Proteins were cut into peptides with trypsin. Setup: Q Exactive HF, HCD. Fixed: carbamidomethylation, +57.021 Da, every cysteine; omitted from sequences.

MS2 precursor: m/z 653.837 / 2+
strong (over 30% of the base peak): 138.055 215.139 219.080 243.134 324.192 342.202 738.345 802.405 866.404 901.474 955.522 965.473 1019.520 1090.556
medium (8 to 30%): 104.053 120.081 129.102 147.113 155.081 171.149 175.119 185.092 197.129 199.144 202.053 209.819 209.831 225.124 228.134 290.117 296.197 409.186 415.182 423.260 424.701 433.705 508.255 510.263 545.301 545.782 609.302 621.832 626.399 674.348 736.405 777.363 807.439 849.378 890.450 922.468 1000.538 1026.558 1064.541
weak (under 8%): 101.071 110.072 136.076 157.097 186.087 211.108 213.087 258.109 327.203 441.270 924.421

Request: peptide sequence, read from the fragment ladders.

With m/z 653.837 and charge 2+, the precursor has a neutral mass of 1305.659 Da.

y series | from C-terminus | start H2O + H+ (19.018):
y1 175.119: +156.101 = R
y3 409.186: +234.067 = possibly M(+15.99) + S
y4 508.255: +99.069 = V
y5 609.302: +101.047 = T
y6 738.345: +129.043 = E
y7 866.404: +128.059 = Q
y8 965.473: +99.069 = V
y9 1064.541: +99.068 = V
How far from the last y ion to MH+? 242.13 = possibly E + L/I, or K + N

b ions in order from the N-terminus, measured from a proton (1.007):
b2 243.134: +242.127 = possibly E + L/I, or K + N
b3 342.202: +99.068 = V
b4 441.270: +99.068 = V

These steps get as far as (242.127 Da)VVQETV(234.067 Da)R, leaving the gaps open.

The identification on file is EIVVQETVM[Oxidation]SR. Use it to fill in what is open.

The gap of 242.127 is EI, calculated 242.127.
The gap of 234.067 is M[Oxidation]S, calculated 234.067.
The whole peptide comes to 1305.660 Da, against 1305.659 measured.

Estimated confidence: very strong, 99%
Interpreted peaks: immonium Q = 101.071, immonium M = 104.053, internal VV-CO = 171.149, y1 = 175.119, internal VV = 199.144, a2 = 215.139, b2-H2O = 225.124, internal VQ = 228.134, b2 = 243.134, internal QE = 258.109, b3-H2O = 324.192, internal VVQ = 327.203, b3 = 342.202, y3 = 409.186, b4-H2O = 423.260, y7-H2O++ = 424.701, y7++ = 433.705, b4 = 441.270, y4 = 508.255, y5-CH4SO = 545.301, y5 = 609.302, y6-CH4SO = 674.348, y6 = 738.345, y7-CH4SO = 802.405, y7-NH3 = 849.378, y7 = 866.404, y8-CH4SO = 901.474, y8 = 965.473, y9-CH4SO = 1000.538, y9 = 1064.541
Likely also present: AM[Oxidation]APDATVM[Oxidation]LTR, 2+, precursor 654.82. Ions: b2 = 219.080, b3 = 290.117, y6 = 736.405, y7 = 807.439, y8 = 922.468, y9 = 1019.520, y10 = 1090.556